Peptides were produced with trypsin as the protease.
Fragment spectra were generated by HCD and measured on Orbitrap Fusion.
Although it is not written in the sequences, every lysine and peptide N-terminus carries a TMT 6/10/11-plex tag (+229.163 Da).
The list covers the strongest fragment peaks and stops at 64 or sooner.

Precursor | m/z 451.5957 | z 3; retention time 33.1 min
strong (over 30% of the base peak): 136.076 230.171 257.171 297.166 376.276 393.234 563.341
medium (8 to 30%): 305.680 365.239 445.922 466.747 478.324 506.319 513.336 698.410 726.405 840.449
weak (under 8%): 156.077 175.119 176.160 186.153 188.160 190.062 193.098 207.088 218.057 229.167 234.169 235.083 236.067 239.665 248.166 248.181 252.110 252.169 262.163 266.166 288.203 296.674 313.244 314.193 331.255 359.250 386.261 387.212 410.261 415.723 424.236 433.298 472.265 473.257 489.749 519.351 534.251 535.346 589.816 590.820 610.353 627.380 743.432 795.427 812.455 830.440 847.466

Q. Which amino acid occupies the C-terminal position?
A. The residue is lysine (K).

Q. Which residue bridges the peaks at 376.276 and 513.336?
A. Observed 137.060, residue mass 137.059, matched to histidine (H).

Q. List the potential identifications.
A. YIGYNHK, 99%

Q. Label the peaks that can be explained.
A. y1+ at 376.276 | y2+ at 513.336 | y2++ at 257.171 | y3+ at 627.380 | y3++ at 314.193 | y5+ at 847.466 | y5++ at 424.236 | b1+ at 393.234 | b2+ at 506.319 | b3+ at 563.341 | b4+ at 726.405 | b5+ at 840.449 | y1-NH3+ at 359.250 | y3-NH3+ at 610.353 | y3-NH3++ at 305.680 | y4-NH3++ at 387.212 | y5-NH3+ at 830.440 | y5-NH3++ at 415.723 | y6-NH3++ at 472.265 | a1+ at 365.239 | a2+ at 478.324 | a3+ at 535.346 | a4+ at 698.410 | a5+ at 812.455 | p-NH3+++ at 445.922 | int. NH at 252.110 | imm. Y at 136.076 | whole tag at 230.171

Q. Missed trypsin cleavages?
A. Count: 0.

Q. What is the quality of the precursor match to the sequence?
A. The computed m/z is 451.5957; the error is therefore -0.1 ppm.